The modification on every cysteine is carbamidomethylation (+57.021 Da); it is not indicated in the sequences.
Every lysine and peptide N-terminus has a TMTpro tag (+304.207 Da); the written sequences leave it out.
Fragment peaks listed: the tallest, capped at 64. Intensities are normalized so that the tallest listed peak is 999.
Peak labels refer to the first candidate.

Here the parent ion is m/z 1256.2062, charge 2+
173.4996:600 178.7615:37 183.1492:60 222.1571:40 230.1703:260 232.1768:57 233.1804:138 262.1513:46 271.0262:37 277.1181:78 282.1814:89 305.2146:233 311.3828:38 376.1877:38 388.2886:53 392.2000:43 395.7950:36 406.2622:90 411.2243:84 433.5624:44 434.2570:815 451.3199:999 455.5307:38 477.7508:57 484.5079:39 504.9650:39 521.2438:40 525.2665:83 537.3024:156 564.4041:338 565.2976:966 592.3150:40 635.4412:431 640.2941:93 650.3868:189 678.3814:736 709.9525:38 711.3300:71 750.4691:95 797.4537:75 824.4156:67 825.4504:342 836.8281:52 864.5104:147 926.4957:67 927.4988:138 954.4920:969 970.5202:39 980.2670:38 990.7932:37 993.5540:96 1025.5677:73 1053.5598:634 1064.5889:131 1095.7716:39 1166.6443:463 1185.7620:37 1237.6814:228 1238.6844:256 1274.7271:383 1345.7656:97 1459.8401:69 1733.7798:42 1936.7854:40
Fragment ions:
ion	m/z
y(1)	451.3199
b(5)	954.4920
b(2)	565.2976
b(1)	434.2570
b(3)	678.3814
b(6)	1053.5598
b(7)	1166.6443
y(3)	635.4412
y(9)	1274.7271
b(4)	825.4504
y(2)	564.4041
b(8) isotope	1238.6844
intact tag	305.2146
b(8)	1237.6814
a(3)	650.3868
a(2)	537.3024
y(5)	864.5104
y(7)	1064.5889
y(10)	1345.7656
y(6)	993.5540
y(4)	750.4691
internal-PLAEND	640.2941
a(1)	406.2622
internal-LAP	282.1814
internal-PLAE	411.2243
internal-PLAEN	525.2665
internal-FE	277.1181
a(4)	797.4537
a(6)	1025.5677
a(5)	926.4957
internal-MIF	392.2000
internal-MIFE	521.2438
internal-FEV	376.1877
Sequences that fit:
* EMIFEVLAPLAENDAIK	99%
Mods: only the fixed ones; Molecular formula: C102[13C]14H189N21[15N]4O33S; Precursor mass error: +1.1 ppm; Explained intensity: 80%; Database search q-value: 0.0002; Taxon: Rattus norvegicus; Residues whose order the peaks leave open: P9-L10

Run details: This sample is of Rattus norvegicus origin. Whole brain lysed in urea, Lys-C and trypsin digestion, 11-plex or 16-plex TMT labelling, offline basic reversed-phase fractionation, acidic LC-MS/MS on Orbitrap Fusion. Sample details: material: whole brain. Digestion of the proteins employed trypsin. Mass spectrometer Orbitrap Fusion, fragmentation HCD.